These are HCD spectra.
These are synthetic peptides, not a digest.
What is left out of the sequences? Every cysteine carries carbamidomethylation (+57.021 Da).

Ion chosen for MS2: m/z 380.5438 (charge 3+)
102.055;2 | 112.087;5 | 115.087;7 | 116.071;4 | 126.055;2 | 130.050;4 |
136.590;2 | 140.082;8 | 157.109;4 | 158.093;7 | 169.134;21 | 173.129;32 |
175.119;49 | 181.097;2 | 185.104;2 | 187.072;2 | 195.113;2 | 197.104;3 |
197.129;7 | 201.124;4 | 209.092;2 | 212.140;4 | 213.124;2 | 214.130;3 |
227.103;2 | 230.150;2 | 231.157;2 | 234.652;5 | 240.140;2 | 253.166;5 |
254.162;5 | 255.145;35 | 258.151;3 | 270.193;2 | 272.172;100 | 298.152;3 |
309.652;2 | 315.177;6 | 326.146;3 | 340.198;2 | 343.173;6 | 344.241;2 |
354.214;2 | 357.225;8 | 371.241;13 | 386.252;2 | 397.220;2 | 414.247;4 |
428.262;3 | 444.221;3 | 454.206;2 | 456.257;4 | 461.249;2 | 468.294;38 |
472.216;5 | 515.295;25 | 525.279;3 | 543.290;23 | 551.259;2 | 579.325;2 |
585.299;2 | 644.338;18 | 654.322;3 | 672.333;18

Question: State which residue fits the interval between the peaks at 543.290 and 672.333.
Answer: With a residue mass of 129.043, glutamate (E) matches the gap of 129.043.

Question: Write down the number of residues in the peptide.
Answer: The peptide has 10 residues.

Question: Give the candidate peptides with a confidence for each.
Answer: SLRGEEPVPR, very strong

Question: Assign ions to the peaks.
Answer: {"y2": 272.17, "y1": 175.12, "y4": 468.29, "y2-NH3": 255.15, "a2": 173.13, "a5": 515.30, "b5": 543.29, "internal-PV-CO": 169.13, "b6": 672.33, "a6": 644.34, "y3": 371.24, "b3": 357.23, "y1-NH3": 158.09, "internal-PV": 197.13, "internal-RGE": 343.17, "imm. R-NH3": 112.09, "y2-H2O": 254.16, "y4 2+": 234.65, "internal-RGEE": 472.22, "b4": 414.25, "b2": 201.12, "y1-H2O": 157.11, "internal-LRGE": 456.26, "internal-RG": 214.13, "b6-H2O": 654.32, "b5-H2O": 525.28, "internal-EP": 227.10, "a4": 386.25, "y8-H2O 2+": 461.25, "y2 2+": 136.59, "b3-NH3": 340.20, "internal-GE": 187.07, "internal-LR": 270.19, "b4-NH3": 397.22, "imm. E": 102.06, "y5-H2O": 579.33, "internal-EP-H2O": 209.09, "y3-NH3": 354.21}

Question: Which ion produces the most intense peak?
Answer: What appears at m/z 272.172 is y2, namely the last 2 residues (PR), charge 1+.